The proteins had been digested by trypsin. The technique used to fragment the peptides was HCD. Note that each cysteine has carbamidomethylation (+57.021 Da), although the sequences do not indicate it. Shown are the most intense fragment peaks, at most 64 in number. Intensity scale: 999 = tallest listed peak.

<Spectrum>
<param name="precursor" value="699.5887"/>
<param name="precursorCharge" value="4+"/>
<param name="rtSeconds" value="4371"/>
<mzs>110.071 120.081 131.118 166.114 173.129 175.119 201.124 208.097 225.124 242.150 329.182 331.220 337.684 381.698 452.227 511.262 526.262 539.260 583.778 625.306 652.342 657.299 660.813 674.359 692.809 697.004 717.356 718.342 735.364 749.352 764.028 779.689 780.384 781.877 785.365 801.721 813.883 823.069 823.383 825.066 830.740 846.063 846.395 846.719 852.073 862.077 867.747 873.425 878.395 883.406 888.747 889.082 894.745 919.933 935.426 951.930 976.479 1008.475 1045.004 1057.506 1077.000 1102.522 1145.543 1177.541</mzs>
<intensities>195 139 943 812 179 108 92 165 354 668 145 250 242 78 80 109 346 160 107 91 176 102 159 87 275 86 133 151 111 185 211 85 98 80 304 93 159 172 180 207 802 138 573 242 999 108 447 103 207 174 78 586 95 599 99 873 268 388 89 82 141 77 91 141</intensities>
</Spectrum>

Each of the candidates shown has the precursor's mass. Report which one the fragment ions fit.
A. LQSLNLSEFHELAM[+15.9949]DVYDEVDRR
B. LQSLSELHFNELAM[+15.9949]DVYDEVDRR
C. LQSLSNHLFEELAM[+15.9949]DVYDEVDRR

C fits best. b and y ions matched: 18 for A, 18 for B and 23 for C.

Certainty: 99%
Annotated peaks: 110.071 -> immonium H, 120.081 -> immonium F, 166.114 -> y2++, 173.129 -> SL-CO internal, 175.119 -> y1, 201.124 -> SL internal, 225.124 -> b2-NH3, 242.150 -> b2, 329.182 -> b3, 331.220 -> y2, 337.684 -> y5++, 381.698 -> b7-H2O++, 452.227 -> LSNH internal, 526.262 -> y8++, 583.778 -> y9++, 657.299 -> y10++, 660.813 -> y11-CH4SO++, 674.359 -> y5, 692.809 -> y11++, 717.356 -> y12-CH4SO++, 718.342 -> y17+++, 749.352 -> y12++, 781.877 -> y13-CH4SO++, 785.365 -> y19+++, 813.883 -> y13++, 823.069 -> y20+++, 846.395 -> y14-CH4SO++, 852.073 -> y21+++, 878.395 -> y14++, 894.745 -> y22+++, 919.933 -> y15-CH4SO++, 935.426 -> y7-NH3, 951.930 -> y15++, 976.479 -> y16-CH4SO++, 1008.475 -> y16++, 1045.004 -> y17-CH4SO++, 1077.000 -> y17++, 1145.543 -> y19-CH4SO++, 1177.541 -> y19++